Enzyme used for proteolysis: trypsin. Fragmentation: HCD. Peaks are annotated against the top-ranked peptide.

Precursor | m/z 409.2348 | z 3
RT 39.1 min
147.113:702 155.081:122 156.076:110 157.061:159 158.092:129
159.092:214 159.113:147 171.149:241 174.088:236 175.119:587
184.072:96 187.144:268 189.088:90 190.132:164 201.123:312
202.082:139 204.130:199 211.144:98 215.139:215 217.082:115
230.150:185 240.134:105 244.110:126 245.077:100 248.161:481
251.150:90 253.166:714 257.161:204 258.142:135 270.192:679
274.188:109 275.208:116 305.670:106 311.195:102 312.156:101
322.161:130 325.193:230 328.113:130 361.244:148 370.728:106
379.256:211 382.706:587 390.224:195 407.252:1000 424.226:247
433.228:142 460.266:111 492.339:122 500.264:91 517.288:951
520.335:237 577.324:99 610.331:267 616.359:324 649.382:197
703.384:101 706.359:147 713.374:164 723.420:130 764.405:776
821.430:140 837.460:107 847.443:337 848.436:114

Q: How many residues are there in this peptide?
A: The peptide is 10 residues long.

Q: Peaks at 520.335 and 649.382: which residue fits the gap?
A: The interval measures 129.047 and matches glutamate (E), residue mass 129.043.

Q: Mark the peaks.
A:
* 147.11 = y1 +K
* 248.16 = y2 +T
* 361.24 = y3 +L
* 577.32 = y5 +DT
* 706.36 = y6 +E
* 270.19 = b2 +LR
* 407.25 = b3 +H
* 204.13 = b3 2+
* 520.34 = b4 +L
* 649.38 = b5 +E
* 325.19 = b5 2+
* 764.41 = b6 +D
* 382.71 = b6 2+
* 433.23 = b7 2+ +T
* 230.15 = y2-H2O
* 253.17 = b2-NH3
* 390.22 = b3-NH3
* 847.44 = b7-H2O
* 424.23 = b7-H2O 2+
* 379.26 = a3
* 492.34 = a4
* 187.14 = int TL-CO
* 189.09 = int DT-CO
* 215.14 = int TL
* 217.08 = int DT
* 245.08 = int ED
* 251.15 = int HL

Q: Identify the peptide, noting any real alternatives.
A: LRHLEDTLTK (confident)

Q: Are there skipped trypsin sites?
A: Missed sites: 1, after R2.